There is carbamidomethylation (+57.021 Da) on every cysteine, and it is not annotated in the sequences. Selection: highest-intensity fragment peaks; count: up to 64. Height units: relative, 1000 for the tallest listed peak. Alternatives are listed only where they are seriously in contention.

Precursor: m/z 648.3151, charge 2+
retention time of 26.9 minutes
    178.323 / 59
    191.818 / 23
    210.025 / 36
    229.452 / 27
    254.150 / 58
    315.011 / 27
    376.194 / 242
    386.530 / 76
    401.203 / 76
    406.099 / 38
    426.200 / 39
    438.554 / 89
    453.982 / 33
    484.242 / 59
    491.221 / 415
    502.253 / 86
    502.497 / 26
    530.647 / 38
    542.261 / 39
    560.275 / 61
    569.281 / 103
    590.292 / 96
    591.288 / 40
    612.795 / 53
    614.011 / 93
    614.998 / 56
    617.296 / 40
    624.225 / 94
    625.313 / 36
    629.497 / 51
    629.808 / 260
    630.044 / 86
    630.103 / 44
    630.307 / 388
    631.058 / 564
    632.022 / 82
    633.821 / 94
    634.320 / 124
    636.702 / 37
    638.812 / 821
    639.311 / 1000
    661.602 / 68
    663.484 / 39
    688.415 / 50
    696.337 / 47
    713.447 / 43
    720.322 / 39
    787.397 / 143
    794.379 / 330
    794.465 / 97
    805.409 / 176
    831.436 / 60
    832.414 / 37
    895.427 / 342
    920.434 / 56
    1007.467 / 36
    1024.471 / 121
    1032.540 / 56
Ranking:
1. ASLETFGVDSNR (99%)
Calculated monoisotopic mass: 1294.6153 Da
Share of listed intensity explained: 46%
Bonds covered: 9 of 11
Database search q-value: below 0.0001
Protein: Arginine--tRNA ligase (argS, Q932F6)
Position in protein: 350-361
Taxon: Staphylococcus aureus
Residues the ladder does not order: F6-G7, N11-R12
Fragment annotation:
p-H2O++ 639.31
y4+ 491.22
y8+ 895.43
y7+ 794.38
y3+ 376.19
b8+ 805.41
b8-H2O+ 787.40
y9+ 1024.47
y10++ 569.28
y5+ 590.29
b5+ 502.25
b4+ 401.20
y10-H2O++ 560.28
b5-H2O+ 484.24
b3-H2O+ 254.15
b9+ 920.43
y11++ 612.80
b10+ 1007.47

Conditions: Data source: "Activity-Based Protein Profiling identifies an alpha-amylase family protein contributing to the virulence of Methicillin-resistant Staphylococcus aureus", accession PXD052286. Origin (species): Staphylococcus aureus. Sample details: strain: USA300 JE2; material: cells; medium: tryptic soy agar with 100 mM MgCl2; time: 24 h growth; extract: streptavidin enrichment of probe-labelled proteins. Digestion of the proteins employed trypsin. MS/MS on LTQ Orbitrap, fragmentation by CID.